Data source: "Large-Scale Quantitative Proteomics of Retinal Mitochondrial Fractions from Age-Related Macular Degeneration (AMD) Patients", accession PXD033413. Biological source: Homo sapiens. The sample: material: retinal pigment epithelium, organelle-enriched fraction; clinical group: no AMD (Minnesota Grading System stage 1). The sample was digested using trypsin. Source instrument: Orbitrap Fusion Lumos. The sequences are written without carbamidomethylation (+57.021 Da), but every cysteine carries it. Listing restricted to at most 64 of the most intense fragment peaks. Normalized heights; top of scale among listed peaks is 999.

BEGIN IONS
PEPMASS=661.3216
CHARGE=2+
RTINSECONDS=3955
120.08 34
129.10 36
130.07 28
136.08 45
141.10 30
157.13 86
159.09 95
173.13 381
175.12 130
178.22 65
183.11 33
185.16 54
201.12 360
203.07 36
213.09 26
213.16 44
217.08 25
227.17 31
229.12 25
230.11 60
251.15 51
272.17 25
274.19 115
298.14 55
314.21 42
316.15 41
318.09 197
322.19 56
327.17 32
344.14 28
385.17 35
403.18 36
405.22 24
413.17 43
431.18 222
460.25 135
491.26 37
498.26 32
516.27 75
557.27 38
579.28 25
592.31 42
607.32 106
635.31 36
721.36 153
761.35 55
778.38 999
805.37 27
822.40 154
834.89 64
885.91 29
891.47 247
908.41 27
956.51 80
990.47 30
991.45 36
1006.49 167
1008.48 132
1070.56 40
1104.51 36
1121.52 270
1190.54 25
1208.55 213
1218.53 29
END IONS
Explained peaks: 175.12 = y1; 274.19 = y2; 460.25 = y4; 607.32 = y5; 721.36 = y6; 778.38 = y7; 891.47 = y8; 1006.49 = y9; 1121.52 = y10; 1208.55 = y11; 201.12 = b2; 316.15 = b3; 431.18 = b4; 761.35 = y7-NH3; 1190.54 = y11-H2O; 183.11 = b2-H2O; 298.14 = b3-H2O; 413.17 = b4-H2O; 173.13 = a2; 403.18 = a4; 203.07 = internal SD; 229.12 = internal DI; 318.09 = internal SDD; 344.14 = internal DDI; 120.08 = Imm-F
Match: LSDDIGNFGEVR (0.99)
Modifications: none | Chemical formula: C56H88N16O21 | Matched intensity: 69% | Neutral mass: 1320.629 Da | Residues whose order the peaks leave open: G9-E10